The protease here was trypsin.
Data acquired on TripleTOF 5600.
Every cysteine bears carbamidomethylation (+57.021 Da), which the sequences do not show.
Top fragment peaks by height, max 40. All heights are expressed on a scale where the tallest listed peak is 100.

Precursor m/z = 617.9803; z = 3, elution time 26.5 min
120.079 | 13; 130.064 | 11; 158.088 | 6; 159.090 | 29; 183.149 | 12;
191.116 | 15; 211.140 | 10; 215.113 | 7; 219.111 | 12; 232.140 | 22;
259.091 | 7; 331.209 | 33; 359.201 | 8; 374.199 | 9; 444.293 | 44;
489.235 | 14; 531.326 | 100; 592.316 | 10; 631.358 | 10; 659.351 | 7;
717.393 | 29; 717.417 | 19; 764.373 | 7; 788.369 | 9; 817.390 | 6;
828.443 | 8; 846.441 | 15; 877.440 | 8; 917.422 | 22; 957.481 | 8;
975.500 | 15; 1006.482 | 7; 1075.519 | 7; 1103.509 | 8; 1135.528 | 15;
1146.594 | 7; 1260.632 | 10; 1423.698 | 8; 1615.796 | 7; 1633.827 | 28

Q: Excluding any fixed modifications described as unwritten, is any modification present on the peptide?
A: None to report.

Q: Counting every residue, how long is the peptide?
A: Number of residues: 16.

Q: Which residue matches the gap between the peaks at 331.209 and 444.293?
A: The interval measures 113.084 and matches leucine or isoleucine (L/I), residue mass 113.084.

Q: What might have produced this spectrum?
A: AFPLYDGLEEWSLVGR (prob. 0.99)

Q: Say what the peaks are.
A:
y5: 531.33
y4: 444.29
y3: 331.21
imm(W): 159.09
y6: 717.39
y14: 1633.83
y2: 232.14
a2: 191.12
b10: 1135.53
y7: 846.44
y8: 975.50
PLYD internal: 489.24
imm(F): 120.08
b2: 219.11
y11: 1260.63
b5: 592.32
y6(2+): 359.20
b8: 877.44
y12: 1423.70
y7-H2O: 828.44
y8-H2O: 957.48
b7: 764.37
EE internal: 259.09
y14-H2O: 1615.80
y2-NH3: 215.11
b9: 1006.48